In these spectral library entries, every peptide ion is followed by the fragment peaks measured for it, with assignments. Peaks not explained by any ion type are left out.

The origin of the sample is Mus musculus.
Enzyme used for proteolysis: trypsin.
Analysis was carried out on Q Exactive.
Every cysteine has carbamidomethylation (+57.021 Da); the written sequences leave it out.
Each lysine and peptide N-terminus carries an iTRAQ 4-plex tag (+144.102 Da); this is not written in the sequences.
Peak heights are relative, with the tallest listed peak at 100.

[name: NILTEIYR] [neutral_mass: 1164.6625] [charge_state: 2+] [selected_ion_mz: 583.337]
m/e,relative abundance,annotation
136.076,70.5,immonium Y
145.108,64.8,cleaved tag
158.092,18.3,y_1-NH3
175.119,92.4,y_1
259.152,100.0,b_1
321.156,32.1,y_2-NH3
344.181,17.8,internal-LTE
372.236,50.8,b_2
451.267,34.8,y_3
485.321,28.5,b_3
568.359,18.6,b_4-H2O
681.357,70.3,y_5
697.402,18.9,b_5-H2O
715.411,30.0,b_5
794.442,92.3,y_6
907.526,84.1,y_7
Reliability: 99%

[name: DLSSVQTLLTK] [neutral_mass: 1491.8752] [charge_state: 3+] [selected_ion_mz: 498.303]
m/e,relative abundance,annotation
145.108,75.6,cleaved tag
260.136,29.0,b_1
291.215,100.0,y_1
373.219,25.4,b_2
392.263,99.8,y_2
505.347,74.0,y_3
529.274,65.6,b_4-H2O
547.285,56.4,b_4
628.344,47.6,b_5-H2O
646.356,26.3,b_5
774.412,26.2,b_6
857.452,25.5,b_7-H2O
Reliability: 90%